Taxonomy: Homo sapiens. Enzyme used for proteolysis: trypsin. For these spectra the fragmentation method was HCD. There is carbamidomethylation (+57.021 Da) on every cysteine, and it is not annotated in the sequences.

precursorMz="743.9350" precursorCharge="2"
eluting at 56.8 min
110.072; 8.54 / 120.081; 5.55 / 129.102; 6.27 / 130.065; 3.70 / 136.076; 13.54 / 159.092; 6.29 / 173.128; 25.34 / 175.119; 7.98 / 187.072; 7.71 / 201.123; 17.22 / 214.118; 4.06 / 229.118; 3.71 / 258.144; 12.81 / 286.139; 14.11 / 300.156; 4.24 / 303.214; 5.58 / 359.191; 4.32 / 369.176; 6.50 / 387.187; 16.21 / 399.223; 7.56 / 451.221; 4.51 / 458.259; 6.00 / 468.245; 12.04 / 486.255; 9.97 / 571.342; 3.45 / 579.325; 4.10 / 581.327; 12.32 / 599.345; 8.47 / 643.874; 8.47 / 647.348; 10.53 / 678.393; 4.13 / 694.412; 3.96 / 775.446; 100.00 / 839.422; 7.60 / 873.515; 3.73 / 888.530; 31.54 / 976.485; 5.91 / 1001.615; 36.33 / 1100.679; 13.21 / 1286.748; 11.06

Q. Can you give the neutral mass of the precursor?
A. Multiplying (m/z − 1.00728) by 2 gives a neutral mass of 1485.855 Da.

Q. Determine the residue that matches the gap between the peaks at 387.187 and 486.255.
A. They sit 99.068 apart, and that matches valine (V) (residue mass 99.068).

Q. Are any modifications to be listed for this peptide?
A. No, there is none to report.

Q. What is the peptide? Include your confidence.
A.
#1 SLGEVLLPVFERK 99%

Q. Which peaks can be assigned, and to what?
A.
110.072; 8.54 ? / 120.081; 5.55 F immonium / 129.102; 6.27 y1-H2O+ / 130.065; 3.70 ? / 136.076; 13.54 ? / 159.092; 6.29 ? / 173.128; 25.34 a2+ / 175.119; 7.98 ? / 187.072; 7.71 int. GE / 201.123; 17.22 b2+ / 214.118; 4.06 ? / 229.118; 3.71 int. EV / 258.144; 12.81 b3+ / 286.139; 14.11 int. GEV / 300.156; 4.24 int. LGE / 303.214; 5.58 y2+ / 359.191; 4.32 a4+ / 369.176; 6.50 b4-H2O+ / 387.187; 16.21 b4+ / 399.223; 7.56 int. LGEV / 451.221; 4.51 ? / 458.259; 6.00 a5+ / 468.245; 12.04 b5-H2O+ / 486.255; 9.97 b5+ / 571.342; 3.45 a6+ / 579.325; 4.10 y4+ / 581.327; 12.32 b6-H2O+ / 599.345; 8.47 b6+ / 643.874; 8.47 y11++ / 647.348; 10.53 ? / 678.393; 4.13 y5+ / 694.412; 3.96 b7-H2O+ / 775.446; 100.00 y6+ / 839.422; 7.60 ? / 873.515; 3.73 ? / 888.530; 31.54 y7+ / 976.485; 5.91 ? / 1001.615; 36.33 y8+ / 1100.679; 13.21 y9+ / 1286.748; 11.06 y11+

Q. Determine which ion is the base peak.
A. m/z 775.446: y6+, the last 6 residues (PVFERK), charge 1+.